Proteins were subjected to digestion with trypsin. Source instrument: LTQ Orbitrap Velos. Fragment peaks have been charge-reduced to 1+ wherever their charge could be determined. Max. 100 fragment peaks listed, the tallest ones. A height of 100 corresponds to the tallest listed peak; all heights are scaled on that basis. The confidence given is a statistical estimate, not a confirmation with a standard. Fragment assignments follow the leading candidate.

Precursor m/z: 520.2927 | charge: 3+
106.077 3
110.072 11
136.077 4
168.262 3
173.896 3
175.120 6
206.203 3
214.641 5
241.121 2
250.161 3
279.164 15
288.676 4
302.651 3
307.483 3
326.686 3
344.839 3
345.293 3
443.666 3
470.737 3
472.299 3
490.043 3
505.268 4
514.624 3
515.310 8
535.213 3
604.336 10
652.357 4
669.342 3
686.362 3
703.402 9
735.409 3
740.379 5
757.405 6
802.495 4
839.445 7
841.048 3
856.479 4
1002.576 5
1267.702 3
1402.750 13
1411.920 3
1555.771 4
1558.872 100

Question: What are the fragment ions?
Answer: 175.12 y1; 214.64 y3²⁺; 279.16 y4²⁺; 505.27 b2; 514.62 precursor-NH3³⁺; 604.34 b3; 669.34 y5-NH3; 686.36 y5; 703.40 b4; 740.38 y6-NH3; 757.41 y6; 839.45 y7-NH3; 856.48 y7; 1558.87 precursor

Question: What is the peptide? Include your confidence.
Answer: (tmt)-TC(pam)VVVAEERPR, probability 0.99

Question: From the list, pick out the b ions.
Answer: b2, b3 and b4.

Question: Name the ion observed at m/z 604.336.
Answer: m/z 604.336 is due to b3, that is, the first 3 residues (TCV), charge 1+.